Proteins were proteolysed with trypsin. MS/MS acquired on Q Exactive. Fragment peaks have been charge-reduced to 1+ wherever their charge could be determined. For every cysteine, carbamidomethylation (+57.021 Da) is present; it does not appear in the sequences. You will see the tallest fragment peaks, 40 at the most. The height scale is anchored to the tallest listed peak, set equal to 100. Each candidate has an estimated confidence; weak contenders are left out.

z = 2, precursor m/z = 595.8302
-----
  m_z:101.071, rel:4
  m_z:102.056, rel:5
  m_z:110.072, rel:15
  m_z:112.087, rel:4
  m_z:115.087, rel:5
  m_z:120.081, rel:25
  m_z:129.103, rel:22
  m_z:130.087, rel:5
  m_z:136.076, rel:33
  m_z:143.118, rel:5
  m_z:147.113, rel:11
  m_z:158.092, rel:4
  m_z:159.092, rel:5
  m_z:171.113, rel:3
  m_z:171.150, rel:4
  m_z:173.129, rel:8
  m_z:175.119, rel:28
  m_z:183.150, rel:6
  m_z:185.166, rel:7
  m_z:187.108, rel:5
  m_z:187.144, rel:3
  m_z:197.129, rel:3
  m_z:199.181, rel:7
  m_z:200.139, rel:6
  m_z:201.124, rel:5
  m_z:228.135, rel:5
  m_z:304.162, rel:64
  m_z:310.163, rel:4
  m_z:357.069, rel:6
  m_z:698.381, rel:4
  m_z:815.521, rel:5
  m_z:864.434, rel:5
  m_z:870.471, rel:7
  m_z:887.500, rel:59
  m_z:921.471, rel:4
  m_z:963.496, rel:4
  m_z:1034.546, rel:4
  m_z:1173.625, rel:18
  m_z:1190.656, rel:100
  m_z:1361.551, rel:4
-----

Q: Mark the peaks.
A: 1190.656 (precursor+); 304.162 (y2+); 887.500 (b7+); 175.119 (y1+); 120.081 (F immonium); 870.471 (b7-NH3+); 102.056 (E immonium); 112.087 (R-NH3 immonium); 921.471 (y7+); 158.092 (y1-NH3+); 1034.546 (y8+)

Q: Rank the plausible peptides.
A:
#1 RLFEIIDER 0.98

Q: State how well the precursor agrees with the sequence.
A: The calculated m/z equals 595.8300; accordingly, the error equals +0.3 ppm.

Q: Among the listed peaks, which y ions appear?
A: y1, y2, y7 and y8.